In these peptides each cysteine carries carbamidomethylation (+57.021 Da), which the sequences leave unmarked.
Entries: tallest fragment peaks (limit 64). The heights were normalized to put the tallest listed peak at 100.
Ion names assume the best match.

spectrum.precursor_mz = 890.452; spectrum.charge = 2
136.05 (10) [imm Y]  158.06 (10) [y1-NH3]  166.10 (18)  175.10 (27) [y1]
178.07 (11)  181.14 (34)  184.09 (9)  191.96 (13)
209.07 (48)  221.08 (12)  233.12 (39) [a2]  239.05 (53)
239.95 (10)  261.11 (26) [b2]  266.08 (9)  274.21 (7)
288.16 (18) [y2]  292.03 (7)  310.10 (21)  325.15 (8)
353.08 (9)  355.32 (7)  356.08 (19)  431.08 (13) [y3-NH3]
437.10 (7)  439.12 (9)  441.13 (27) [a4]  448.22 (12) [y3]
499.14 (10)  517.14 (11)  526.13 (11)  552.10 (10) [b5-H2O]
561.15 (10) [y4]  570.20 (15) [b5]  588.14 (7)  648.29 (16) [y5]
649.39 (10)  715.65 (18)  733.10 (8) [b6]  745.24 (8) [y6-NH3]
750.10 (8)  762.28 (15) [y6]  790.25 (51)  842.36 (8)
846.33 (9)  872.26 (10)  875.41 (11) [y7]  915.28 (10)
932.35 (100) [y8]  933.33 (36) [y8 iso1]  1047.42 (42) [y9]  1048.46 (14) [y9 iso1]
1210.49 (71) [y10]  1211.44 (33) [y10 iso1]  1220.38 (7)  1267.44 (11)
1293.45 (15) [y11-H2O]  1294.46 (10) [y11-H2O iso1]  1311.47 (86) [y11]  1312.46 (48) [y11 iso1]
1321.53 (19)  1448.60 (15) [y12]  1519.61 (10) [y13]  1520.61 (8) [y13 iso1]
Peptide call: IFAHTYDGLNSLCLR
ID confidence: high
Mods: only the fixed ones
Formula: C79H122N22O23S
Theoretical neutral mass: 1778.8774 Da
Intensity explained: 60%
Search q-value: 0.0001
Source protein: Uncharacterized protein ORF126 (ORF126, F1D1E9)
Position in protein: 48-62
Neutral mass: 1778.889 Da
Order taken from the database: I1-F2

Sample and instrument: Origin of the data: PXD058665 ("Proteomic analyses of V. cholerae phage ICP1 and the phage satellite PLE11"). Organisms in this study: Vibrio cholerae O1 biovar El Tor str. N16961 and Vibrio phage ICP1_2006_E. The proteins had been digested by trypsin. Run on Orbitrap Fusion Lumos, fragmented with HCD. Low-resolution MS/MS; allow 0.5 m/z on fragment masses.